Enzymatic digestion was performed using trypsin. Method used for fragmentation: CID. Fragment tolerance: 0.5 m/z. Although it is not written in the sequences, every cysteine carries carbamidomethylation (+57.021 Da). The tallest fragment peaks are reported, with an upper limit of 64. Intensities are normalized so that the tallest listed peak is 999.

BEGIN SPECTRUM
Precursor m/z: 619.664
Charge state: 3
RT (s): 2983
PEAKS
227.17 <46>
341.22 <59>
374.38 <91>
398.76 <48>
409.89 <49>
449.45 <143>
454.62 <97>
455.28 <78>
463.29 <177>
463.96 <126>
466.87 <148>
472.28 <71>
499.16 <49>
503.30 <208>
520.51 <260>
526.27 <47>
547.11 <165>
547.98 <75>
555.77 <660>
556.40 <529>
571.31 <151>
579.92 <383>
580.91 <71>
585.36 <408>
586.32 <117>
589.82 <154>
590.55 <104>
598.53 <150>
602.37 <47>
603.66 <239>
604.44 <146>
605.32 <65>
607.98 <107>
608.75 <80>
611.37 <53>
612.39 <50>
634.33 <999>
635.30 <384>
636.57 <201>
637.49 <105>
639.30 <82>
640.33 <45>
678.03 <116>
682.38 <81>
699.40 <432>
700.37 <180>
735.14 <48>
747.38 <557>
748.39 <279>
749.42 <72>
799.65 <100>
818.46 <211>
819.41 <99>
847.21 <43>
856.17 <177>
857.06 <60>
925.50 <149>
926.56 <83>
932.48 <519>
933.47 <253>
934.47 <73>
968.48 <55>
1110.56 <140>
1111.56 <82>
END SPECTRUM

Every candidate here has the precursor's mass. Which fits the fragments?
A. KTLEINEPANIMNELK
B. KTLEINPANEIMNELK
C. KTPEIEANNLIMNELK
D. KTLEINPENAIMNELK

KTLEINPENAIMNELK, candidate D. b and y ions matched in the spectrum: 21 for A, 17 for B, 13 for C and 24 for D.

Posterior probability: 0.99
Identified fragments: y5 (634.33) | b10++ (555.77) | y6 (747.38) | y8 (932.48) | b6 (699.40) | b5 (585.36) | y5 M+1 (635.30) | y10++ (579.92) | y6 M+1 (748.39) | b9++ (520.51) | y8 M+1 (933.47) | y7 (818.46) | y4 (503.30) | b6 M+1 (700.37) | b8++ (463.29) | b15++ or y15-H2O++ (856.17) | b8 (925.50) | y8++ (466.87) | b10 (1110.56) | b5 M+1 (586.32) | b12++ (678.03) | b14++ (799.65) | y7 M+1 (819.41) | y6++ (374.38) | b8 M+1 (926.56) | b10 M+1 (1111.56) | b6-NH3 (682.38) | b4-NH3 (455.28) | b4 (472.28) | y7++ (409.89) | b7++ (398.76) | b13++ (735.14)